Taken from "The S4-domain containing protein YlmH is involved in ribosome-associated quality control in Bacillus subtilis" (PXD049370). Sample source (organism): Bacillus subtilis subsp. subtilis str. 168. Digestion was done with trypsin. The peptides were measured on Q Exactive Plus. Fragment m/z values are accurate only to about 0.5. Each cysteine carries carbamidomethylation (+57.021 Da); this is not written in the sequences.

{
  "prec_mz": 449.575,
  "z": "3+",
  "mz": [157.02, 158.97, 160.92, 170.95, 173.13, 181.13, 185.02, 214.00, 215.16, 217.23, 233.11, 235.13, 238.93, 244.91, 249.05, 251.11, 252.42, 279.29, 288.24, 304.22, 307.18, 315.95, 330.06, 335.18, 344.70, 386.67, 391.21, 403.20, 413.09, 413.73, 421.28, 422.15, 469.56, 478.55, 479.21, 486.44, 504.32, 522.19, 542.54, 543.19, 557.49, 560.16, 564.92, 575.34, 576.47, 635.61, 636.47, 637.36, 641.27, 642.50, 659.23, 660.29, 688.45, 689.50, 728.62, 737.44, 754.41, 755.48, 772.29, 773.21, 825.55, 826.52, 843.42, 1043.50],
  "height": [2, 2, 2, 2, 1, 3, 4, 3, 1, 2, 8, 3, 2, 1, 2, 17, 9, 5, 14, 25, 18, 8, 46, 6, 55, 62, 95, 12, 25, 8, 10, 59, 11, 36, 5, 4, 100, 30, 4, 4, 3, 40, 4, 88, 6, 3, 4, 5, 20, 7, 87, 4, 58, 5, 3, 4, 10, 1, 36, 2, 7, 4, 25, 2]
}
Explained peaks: 304.22 (y2+ +ER); 391.21 (y3+ +S); 504.32 (y4+ +I); 575.34 (y5+ +A); 288.24 (y5++); 688.45 (y6+ +I); 344.70 (y6++); 560.16 (b5+); 659.23 (b6+ +V); 330.06 (b6++); 772.29 (b7+ +I); 386.67 (b7++); 843.42 (b8+ +A); 422.15 (b8++); 478.55 (b9++ +I); 1043.50 (b10+ +S); 543.19 (b5-NH3+); 641.27 (b6-H2O+); 754.41 (b7-H2O+); 413.09 (b8-H2O++); 576.47 (y5+ 13C); 660.29 (b6+ 13C); 689.50 (y6+ 13C); 773.21 (b7+ 13C)
Proposed peptide: QTGCLVIAISER (very strong, 99%)
Calculated monoisotopic mass: 1345.7024 Da; Share of listed intensity explained: 80%; Bond coverage: 6 of 11; Source protein: DNA integrity scanning protein DisA (disA, P37573); Protein's organism: Bacillus subtilis; Residues whose order the peaks leave open: Q1-L5, E11-R12